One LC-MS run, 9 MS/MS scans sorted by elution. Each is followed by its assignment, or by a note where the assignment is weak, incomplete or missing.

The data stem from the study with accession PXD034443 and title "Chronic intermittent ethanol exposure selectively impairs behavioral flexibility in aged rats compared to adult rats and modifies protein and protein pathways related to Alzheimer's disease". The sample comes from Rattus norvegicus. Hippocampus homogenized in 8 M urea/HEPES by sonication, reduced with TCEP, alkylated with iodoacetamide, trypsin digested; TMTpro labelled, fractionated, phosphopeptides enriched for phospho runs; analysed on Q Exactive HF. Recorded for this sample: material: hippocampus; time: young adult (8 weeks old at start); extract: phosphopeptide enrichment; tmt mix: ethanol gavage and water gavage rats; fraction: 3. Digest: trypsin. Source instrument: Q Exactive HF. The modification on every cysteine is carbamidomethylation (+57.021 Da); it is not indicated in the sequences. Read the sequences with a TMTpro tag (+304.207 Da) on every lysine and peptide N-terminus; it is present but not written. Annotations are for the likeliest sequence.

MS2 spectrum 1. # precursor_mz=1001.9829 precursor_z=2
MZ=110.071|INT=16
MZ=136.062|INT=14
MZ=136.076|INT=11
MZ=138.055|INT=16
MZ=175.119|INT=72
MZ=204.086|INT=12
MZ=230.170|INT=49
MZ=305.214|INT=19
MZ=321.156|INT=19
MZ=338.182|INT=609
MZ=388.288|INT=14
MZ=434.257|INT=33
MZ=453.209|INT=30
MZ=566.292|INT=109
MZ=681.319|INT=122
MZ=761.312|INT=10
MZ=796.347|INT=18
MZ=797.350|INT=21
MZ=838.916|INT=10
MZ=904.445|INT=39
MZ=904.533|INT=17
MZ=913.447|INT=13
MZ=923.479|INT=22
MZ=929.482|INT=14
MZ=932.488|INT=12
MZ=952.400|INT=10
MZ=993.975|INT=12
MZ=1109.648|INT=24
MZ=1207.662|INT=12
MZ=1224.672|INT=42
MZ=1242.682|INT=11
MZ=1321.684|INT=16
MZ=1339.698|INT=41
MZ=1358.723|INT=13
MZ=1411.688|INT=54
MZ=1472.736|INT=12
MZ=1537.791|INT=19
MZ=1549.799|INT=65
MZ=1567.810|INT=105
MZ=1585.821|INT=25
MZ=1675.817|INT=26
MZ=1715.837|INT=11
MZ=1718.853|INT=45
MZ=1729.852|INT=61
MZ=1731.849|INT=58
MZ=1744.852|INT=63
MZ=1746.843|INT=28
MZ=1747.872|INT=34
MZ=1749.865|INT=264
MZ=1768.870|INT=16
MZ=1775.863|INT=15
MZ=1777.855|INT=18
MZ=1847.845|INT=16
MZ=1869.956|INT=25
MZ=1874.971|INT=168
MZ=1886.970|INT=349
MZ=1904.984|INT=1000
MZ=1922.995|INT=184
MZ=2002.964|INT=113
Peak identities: y1 +R 175.119 | y2 +Y 338.182 | y3 +D 453.209 | y4 +I 566.292 | y5 +D 681.319 | y6 +D 796.347 | b1 +E 434.257 | y2-NH3 321.156 | y8-H3PO4 952.400 | b5-H3PO4 1109.648 | b6-H3PO4 1224.672 | b7-H3PO4 1339.698 | b9-H3PO4 1567.810 | precursor 2002.964 | immonium Y 136.076 | intact tag 305.214
First choice: ESKS(ph)SDDIDYR
Posterior probability: 0.45
Other possibilities: ESKSS(ph)DDIDYR 0.40; ES(ph)KSSDDIDYR 0.15
The doubt is over which residue is modified.

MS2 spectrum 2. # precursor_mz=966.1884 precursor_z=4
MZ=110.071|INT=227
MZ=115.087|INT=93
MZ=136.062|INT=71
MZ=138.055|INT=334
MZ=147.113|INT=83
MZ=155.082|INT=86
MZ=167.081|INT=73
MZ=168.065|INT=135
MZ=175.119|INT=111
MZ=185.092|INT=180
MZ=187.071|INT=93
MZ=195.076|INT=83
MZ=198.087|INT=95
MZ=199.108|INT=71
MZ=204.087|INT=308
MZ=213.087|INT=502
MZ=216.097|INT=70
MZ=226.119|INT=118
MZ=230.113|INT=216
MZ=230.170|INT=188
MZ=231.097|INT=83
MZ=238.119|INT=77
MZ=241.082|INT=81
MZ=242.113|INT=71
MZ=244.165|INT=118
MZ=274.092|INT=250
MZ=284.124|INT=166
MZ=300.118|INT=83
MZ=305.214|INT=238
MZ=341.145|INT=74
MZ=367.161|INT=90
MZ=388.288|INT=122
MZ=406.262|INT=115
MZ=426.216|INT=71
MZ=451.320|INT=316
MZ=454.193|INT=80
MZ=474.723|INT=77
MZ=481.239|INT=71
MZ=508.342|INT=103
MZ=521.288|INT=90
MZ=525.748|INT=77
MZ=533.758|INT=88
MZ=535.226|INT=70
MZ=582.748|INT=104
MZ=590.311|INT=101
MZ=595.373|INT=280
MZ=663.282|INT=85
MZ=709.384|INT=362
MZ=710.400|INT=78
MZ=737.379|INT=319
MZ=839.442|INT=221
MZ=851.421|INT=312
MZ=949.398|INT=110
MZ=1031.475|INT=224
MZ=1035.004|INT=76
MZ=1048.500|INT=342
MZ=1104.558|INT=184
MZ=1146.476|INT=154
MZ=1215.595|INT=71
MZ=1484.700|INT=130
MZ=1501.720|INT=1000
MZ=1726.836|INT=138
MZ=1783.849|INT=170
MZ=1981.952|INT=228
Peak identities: y1 +K 451.320 | y2 +G 508.342 | y3 +S 595.373 | y4 +D 710.400 | y5 +E 839.442 | y7 +HQ 1104.558 | y11 1501.720 | y13 +PQ 1726.836 | y14 +G 1783.849 | y16 +PT 1981.952 | y17 2+ +S 1035.004 | b1 +T 406.262 | b2 +D 521.288 | b5 +S(ph)FN 949.398 | y8-NH3 1215.595 | y11-NH3 1484.700 | b3-H3PO4 590.311 | b4-H3PO4 737.379 | b5-H3PO4 851.421 | b7-H2O 1146.476 | internal GP 155.082 | internal SP-H2O 167.081 | internal SP 185.092 | internal DA 187.071 | internal NT-H2O 198.087 | internal PT 199.108 | internal PD 213.087 | internal NT 216.097 | internal PQ 226.119 | internal PDA 284.124 | internal SPD 300.118 | internal PTGPQ 481.239 | internal PGDQH 535.226 | internal PGDQHQ 663.282 | immonium H 110.071 | intact tag 305.214
First choice: TDS(ph)FNNTASSPDATSPTGPQPGDQHQEDSGK
Posterior probability: 0.99

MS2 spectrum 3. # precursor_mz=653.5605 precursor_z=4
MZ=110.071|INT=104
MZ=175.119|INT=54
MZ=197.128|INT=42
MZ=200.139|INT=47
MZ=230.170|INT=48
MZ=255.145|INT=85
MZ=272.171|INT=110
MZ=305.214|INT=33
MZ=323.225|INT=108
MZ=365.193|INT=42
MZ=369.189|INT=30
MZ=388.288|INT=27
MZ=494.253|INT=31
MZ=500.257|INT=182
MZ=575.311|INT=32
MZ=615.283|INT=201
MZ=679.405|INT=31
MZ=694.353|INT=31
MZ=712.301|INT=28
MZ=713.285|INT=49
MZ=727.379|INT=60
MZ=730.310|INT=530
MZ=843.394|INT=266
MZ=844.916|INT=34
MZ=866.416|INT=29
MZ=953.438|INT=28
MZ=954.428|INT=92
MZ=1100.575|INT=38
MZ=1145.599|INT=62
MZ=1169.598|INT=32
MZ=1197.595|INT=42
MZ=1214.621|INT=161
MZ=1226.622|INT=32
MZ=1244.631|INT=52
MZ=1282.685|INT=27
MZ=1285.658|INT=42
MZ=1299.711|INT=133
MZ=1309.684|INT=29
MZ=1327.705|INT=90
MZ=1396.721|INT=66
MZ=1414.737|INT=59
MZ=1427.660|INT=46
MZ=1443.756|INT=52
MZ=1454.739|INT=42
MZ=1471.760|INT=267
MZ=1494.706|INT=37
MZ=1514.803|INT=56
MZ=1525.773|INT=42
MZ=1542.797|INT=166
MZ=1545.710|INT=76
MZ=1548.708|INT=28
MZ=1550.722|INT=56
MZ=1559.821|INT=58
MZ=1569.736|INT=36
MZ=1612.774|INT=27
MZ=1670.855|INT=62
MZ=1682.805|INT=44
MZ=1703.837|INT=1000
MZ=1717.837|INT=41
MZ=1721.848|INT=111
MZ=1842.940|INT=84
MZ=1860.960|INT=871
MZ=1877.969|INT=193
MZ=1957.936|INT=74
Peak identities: y1 +R 175.119 | y2 +P 272.171 | y4 +NN 500.257 | y5 +D 615.283 | y6 +D 730.310 | y7 +I 843.394 | b7 1145.599 | b11 1569.736 | y2-NH3 255.145 | y3-NH3 369.189 | y6-H2O 712.301 | y6-NH3 713.285 | y8-H2O 953.438 | y8-NH3 954.428 | b8-H3PO4 1214.621 | b9-H3PO4 1327.705 | b10-H3PO4 1414.737 | b10-H2O 1494.706 | b11-H3PO4 1471.760 | b12-H3PO4 1542.797 | b13-H3PO4 1670.855 | immonium H 110.071 | intact tag 305.214
First choice: NLHQSNFS(ph)LSGAQIDDNNPR
Posterior probability: 0.80
Other possibilities: NLHQSNFSLS(ph)GAQIDDNNPR 0.10; NLHQS(ph)NFSLSGAQIDDNNPR 0.05
The doubt is over which residue is modified.

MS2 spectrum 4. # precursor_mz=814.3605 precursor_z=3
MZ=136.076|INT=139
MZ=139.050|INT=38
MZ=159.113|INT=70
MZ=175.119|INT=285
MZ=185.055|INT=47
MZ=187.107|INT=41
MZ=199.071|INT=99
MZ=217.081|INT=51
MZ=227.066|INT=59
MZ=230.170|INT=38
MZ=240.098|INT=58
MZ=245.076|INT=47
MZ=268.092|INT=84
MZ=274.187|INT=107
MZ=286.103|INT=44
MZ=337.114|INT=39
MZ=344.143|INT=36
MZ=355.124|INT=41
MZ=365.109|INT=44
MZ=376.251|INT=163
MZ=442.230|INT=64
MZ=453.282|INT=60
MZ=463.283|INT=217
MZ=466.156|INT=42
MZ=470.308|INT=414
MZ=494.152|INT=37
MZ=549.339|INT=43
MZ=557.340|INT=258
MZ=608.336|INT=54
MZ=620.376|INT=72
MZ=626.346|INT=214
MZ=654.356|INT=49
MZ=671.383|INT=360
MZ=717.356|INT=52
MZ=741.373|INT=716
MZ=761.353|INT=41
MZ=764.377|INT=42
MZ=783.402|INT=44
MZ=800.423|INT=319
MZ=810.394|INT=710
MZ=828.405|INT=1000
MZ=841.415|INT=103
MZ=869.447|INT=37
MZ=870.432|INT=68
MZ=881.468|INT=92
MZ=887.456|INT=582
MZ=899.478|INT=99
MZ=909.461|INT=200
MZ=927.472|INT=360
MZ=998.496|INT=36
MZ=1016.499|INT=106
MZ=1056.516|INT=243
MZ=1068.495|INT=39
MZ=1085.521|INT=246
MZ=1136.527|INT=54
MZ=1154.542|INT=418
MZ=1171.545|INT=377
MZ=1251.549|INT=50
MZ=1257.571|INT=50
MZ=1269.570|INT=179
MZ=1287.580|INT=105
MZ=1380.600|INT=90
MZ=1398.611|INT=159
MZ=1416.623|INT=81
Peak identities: y1 +R 175.119 | y2 +V 274.187 | y4 +PV 470.308 | y5 +S 557.340 | y6 +N 671.383 | y7 +E 800.423 | y8 +S 887.456 | y9 +E 1016.499 | b1 +A 376.251 | b2 +S 463.283 | b3 +Y 626.346 | b4 +D 741.373 | b5 +S 828.405 | b6 +V 927.472 | b7 +E 1056.516 | b8 +D 1171.545 | y4-NH3 453.282 | y6-NH3 654.356 | y7-NH3 783.402 | y8-H2O 869.447 | y8-NH3 870.432 | y9-H2O 998.496 | y10-H3PO4 1085.521 | y12-H3PO4 1287.580 | y13-H3PO4 1416.623 | b3-H2O 608.336 | b5-H2O 810.394 | b6-H2O 909.461 | a6 899.478 | internal SV-CO 159.113 | internal SV 187.107 | internal ES-H2O 199.071 | internal ES 217.081 | internal ED-H2O 227.066 | internal ED 245.076 | internal VED 344.143 | immonium Y 136.076
First choice: ASYDSVEDSS(ph)ESENSPVVR
Posterior probability: 0.90
Other possibilities: ASYDSVEDS(ph)SESENSPVVR 0.05
The doubt is over which residue is modified.

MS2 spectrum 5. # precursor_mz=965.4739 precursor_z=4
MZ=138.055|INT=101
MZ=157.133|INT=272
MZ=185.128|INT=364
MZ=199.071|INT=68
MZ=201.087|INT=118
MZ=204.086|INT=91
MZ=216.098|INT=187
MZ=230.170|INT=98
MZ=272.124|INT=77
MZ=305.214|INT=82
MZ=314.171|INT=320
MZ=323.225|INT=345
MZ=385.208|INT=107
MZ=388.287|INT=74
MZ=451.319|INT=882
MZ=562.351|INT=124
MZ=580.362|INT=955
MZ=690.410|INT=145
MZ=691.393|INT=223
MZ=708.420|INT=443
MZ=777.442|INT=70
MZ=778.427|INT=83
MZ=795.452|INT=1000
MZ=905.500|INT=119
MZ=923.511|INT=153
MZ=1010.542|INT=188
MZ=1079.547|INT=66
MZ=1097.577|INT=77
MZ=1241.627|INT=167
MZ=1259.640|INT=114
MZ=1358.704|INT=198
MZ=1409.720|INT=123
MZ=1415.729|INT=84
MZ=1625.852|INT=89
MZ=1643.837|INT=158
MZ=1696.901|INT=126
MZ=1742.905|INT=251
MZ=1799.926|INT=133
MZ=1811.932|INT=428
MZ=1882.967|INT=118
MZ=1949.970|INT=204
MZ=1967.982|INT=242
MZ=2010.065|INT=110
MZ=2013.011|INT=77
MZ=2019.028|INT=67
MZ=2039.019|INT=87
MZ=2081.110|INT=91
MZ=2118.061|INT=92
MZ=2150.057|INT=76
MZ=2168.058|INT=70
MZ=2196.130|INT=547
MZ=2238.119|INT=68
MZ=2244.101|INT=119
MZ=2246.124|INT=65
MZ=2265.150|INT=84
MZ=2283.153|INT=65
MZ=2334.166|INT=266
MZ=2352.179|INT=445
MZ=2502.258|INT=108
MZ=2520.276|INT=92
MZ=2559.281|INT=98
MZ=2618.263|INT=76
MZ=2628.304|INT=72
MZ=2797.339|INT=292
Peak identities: y1 +K 451.319 | y2 +E 580.362 | y3 +Q 708.420 | y4 +S 795.452 | y5 +Q 923.511 | y6 +S 1010.542 | y7 +S 1097.577 | y9 +GS 1241.627 | y11 +PA 1409.720 | b13 1643.837 | b14 +V 1742.905 | b15 +G 1799.926 | b17 +PI 2010.065 | b18 +A 2081.110 | b19 +D 2196.130 | b20 +S 2283.153 | b23 +S(ph)PA 2618.263 | y2-H2O 562.351 | y3-H2O 690.410 | y3-NH3 691.393 | y4-H2O 777.442 | y4-NH3 778.427 | y5-H2O 905.500 | y19-H3PO4 2118.061 | b20-H2O 2265.150 | b21-H3PO4 2352.179 | b23-H3PO4 2520.276 | internal IA-CO 157.133 | internal IA 185.128 | internal AE 201.087 | internal SQ 216.098 | internal AEA 272.124 | intact tag 305.214
First choice: LAEAPSCSVSISHVGPIADSS(ph)PAGSSSQSQEK
Posterior probability: 0.85
Other possibilities: LAEAPSCSVSISHVGPIADS(ph)SPAGSSSQSQEK 0.10
The doubt is over which residue is modified.

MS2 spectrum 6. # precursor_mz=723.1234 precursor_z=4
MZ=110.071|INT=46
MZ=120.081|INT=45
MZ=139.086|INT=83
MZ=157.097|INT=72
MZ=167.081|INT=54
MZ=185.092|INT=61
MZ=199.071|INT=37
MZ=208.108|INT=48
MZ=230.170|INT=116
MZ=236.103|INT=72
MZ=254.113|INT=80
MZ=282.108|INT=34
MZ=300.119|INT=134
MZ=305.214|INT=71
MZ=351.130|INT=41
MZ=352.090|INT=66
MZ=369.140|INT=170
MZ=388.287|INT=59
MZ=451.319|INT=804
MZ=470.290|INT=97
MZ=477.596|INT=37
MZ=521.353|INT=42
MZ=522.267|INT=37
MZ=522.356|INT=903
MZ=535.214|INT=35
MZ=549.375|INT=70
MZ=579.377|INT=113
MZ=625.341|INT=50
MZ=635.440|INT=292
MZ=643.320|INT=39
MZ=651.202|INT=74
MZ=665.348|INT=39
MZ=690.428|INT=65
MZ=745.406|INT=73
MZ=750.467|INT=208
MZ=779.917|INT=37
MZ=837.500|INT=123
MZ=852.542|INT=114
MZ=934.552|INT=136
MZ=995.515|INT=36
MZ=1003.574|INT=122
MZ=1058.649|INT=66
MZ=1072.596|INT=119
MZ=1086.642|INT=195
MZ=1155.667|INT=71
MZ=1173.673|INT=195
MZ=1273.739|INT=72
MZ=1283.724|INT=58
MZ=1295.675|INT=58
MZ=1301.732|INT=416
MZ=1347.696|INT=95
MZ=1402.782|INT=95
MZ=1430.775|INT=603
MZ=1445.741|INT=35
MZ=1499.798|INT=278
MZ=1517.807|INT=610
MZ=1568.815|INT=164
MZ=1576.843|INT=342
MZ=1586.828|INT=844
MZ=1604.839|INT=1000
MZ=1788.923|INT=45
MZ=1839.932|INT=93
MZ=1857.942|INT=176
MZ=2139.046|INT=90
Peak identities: y1 +K 451.319 | y2 +A 522.356 | y3 +L 635.440 | y4 +D 750.467 | y5 +S 837.500 | y6 +P 934.552 | y9 2+ +PSS(ph) 643.320 | b2 +KD 852.542 | b3 2+ +S 470.290 | b4 +F 1086.642 | b5 +S 1173.673 | b6 +Q 1301.732 | b7 +E 1430.775 | b8 +S 1517.807 | b9 +S 1604.839 | b11 +PS 1788.923 | y7-H3PO4 1003.574 | b5-H2O 1155.667 | b6-H2O 1283.724 | b8-H2O 1499.798 | b9-H2O 1586.828 | b12-H3PO4 1857.942 | a4 1058.649 | a6 1273.739 | a7 1402.782 | a9 1576.843 | internal SP-CO 157.097 | internal SP-H2O 167.081 | internal SP 185.092 | internal PSD-H2O 282.108 | internal PSD 300.119 | internal PSS(ph) 352.090 | internal PSS(ph)PSD 651.202 | immonium F 120.081 | intact tag 305.214
First choice: KDSFSQESSPSS(ph)PSDLAK
Posterior probability: 0.98

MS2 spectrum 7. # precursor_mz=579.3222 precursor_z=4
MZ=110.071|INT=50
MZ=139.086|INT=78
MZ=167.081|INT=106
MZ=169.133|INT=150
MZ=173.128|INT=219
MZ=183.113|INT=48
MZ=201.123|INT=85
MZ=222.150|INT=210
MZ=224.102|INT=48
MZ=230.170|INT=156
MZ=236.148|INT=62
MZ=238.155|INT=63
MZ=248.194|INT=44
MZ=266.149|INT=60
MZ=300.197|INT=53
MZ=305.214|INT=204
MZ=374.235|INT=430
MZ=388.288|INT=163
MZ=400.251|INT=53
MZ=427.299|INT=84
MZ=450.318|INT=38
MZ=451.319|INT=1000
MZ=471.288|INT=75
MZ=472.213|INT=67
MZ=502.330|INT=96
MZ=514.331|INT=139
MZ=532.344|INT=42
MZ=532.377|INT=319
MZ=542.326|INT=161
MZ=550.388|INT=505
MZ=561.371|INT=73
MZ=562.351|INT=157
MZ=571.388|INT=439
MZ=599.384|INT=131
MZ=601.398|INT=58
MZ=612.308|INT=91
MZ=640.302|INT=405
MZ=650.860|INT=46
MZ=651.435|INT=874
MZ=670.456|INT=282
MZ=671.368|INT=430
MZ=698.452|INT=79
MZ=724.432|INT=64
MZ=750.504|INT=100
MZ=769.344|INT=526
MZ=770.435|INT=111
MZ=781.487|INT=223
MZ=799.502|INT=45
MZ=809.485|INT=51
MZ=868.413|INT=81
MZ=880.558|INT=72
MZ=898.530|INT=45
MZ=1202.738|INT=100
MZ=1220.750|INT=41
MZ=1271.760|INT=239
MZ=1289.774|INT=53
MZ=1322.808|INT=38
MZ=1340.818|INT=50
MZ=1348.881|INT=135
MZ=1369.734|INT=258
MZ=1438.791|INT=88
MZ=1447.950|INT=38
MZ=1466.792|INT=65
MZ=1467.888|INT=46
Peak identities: y1 +K 451.319 | y2 +V 550.388 | y3 +T 651.435 | y4 +V 750.504 | b1 +S(ph) 472.213 | b3 +PA 640.302 | b4 +E 769.344 | b5 +V 868.413 | b6 2+ +K 650.860 | y2-H2O 532.377 | y7-H3PO4 1348.881 | y8-H3PO4 1447.950 | b2-H3PO4 471.288 | b3-H3PO4 542.326 | b4-H3PO4 671.368 | b5-H3PO4 770.435 | b6-H3PO4 1202.738 | b7-H3PO4 1369.734 | b8-H3PO4 1466.792 | a3 612.308 | internal VT-CO 173.128 | internal VT-H2O 183.113 | internal VT 201.123 | intact tag 305.214
First choice: S(ph)PAEVKS(ph)PVTVK
Posterior probability: 0.99

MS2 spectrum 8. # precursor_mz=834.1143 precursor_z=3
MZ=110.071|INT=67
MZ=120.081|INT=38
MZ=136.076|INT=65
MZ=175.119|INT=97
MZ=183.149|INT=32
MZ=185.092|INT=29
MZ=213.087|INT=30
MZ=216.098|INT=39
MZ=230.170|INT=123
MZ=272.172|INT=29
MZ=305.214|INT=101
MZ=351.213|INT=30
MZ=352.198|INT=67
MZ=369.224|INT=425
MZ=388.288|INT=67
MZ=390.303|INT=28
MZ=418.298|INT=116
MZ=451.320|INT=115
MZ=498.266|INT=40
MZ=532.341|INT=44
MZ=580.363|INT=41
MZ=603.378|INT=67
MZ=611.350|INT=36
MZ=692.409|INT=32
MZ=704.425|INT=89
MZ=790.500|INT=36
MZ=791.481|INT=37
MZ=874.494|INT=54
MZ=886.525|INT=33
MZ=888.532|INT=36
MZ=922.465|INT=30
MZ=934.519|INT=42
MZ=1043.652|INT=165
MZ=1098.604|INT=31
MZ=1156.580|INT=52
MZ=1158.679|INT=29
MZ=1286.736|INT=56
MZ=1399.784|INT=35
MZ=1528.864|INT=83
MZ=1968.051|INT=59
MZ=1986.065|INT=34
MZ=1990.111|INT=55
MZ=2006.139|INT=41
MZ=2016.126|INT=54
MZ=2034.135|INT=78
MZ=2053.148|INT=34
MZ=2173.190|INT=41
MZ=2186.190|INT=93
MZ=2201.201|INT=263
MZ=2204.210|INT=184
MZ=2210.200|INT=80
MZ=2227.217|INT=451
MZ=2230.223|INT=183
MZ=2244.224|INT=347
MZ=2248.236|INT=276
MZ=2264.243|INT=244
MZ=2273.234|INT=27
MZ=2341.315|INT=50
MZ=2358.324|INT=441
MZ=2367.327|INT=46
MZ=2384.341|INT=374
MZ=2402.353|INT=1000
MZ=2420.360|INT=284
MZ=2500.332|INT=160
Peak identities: y1 +R 175.119 | y2 +P 272.172 | y3 +P 369.224 | y4 +E 498.266 | y5 +I 611.350 | y6 +K 1043.652 | y7 +D 1158.679 | y8 +Q 1286.736 | y10 +LE 1528.864 | b1 +L 418.298 | b2 +N 532.341 | b3 +A 603.378 | b4 +T 704.425 | y3-H2O 351.213 | y3-NH3 352.198 | b6-H3PO4 874.494 | b13-H3PO4 2034.135 | a1 390.303 | precursor 2500.332 | intact tag 305.214
First choice: LNATTS(ph)LEQDKIEPPR
Posterior probability: 0.70
Other possibilities: LNATT(ph)SLEQDKIEPPR 0.25
The doubt is over which residue is modified.

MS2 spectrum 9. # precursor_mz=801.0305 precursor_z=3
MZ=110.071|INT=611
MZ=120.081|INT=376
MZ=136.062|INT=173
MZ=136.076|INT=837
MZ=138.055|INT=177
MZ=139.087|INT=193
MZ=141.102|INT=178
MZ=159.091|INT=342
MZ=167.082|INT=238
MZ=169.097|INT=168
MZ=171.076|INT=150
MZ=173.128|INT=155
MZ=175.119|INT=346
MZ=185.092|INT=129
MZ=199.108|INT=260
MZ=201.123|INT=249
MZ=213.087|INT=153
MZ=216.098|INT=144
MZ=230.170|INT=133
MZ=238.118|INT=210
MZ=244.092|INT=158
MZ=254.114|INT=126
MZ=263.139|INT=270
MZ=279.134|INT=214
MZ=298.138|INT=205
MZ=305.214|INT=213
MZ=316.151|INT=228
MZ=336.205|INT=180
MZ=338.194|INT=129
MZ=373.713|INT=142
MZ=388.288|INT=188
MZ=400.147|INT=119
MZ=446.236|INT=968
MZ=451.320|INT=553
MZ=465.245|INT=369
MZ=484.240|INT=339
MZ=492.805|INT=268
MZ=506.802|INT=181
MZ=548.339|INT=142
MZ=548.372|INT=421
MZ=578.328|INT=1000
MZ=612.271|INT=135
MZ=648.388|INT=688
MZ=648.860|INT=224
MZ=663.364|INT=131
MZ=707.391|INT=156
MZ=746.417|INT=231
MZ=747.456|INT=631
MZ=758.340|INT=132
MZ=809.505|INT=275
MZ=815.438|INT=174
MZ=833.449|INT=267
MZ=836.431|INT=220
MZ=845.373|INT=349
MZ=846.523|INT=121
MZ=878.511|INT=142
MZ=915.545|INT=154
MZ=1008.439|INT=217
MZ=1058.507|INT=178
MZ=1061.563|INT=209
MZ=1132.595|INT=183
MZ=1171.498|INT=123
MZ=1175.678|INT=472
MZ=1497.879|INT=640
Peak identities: y1 +R 175.119 | y4 +PSS 446.236 | b1 +C 465.245 | b2 +I 578.328 | b4 +PA 746.417 | b5 +S 833.449 | b7 +LD 1061.563 | b8 +A 1132.595 | y7-H3PO4 758.340 | y8-H3PO4 845.373 | y9-H3PO4 1008.439 | y10-H3PO4 1171.498 | b5-H2O 815.438 | internal SLD-H2O 298.138 | internal SLD 316.151 | internal PASLD 484.240 | immonium Y 136.076 | intact tag 305.214
First choice: CIPASLDAYYSS(ph)QDPSSR
Posterior probability: 0.90
Other possibilities: CIPASLDAYYS(ph)SQDPSSR 0.10
The doubt is over which residue is modified.